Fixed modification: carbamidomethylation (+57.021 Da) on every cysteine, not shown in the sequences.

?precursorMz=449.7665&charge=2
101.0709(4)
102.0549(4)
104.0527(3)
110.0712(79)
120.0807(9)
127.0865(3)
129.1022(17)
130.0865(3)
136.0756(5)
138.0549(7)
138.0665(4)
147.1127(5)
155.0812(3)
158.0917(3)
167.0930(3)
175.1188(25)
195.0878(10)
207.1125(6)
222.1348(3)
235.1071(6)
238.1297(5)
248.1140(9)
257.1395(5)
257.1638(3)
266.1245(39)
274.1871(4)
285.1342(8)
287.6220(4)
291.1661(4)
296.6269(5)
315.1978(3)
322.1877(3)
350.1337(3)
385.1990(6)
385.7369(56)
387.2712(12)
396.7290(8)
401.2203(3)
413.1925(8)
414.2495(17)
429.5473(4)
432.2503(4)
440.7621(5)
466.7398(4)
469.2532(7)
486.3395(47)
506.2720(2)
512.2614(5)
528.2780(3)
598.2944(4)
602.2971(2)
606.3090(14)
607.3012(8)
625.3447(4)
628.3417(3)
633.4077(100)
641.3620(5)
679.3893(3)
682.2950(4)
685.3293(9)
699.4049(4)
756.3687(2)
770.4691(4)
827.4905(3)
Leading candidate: AGHFVIVR
Reliability: confident
Mass error: -0.0 ppm | Share of listed intensity explained: 72%
Matched peaks: 175.1188 = y1; 274.1871 = y2; 387.2712 = y3; 486.3395 = y4; 633.4077 = y5; 770.4691 = y6; 385.7369 = y6(2+); 827.4905 = y7; 414.2495 = y7(2+); 266.1245 = b3; 413.1925 = b4; 512.2614 = b5; 625.3447 = b6; 158.0917 = y1-17; 257.1638 = y2-17; 248.1140 = b3-18; 101.0709 = a2; 238.1297 = a3; 385.1990 = a4; 440.7621 = prec-18(2+); 167.0930 = GH-28 internal; 195.0878 = GH internal; 257.1395 = HF-28 internal; 285.1342 = HF internal; 110.0712 = H immonium; 120.0807 = F immonium
Another precursor seems to contribute: THHDTASEFFR (3+, m/z 449.87): 322.1877 = y2; 469.2532 = y3; 598.2944 = y4; 685.3293 = y5; 756.3687 = y6

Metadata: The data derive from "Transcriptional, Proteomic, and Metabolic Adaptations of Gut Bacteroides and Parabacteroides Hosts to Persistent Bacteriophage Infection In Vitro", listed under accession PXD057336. Protein digestion was performed with trypsin. The instrument was Orbitrap Exploris 480, and the fragmentation method was HCD.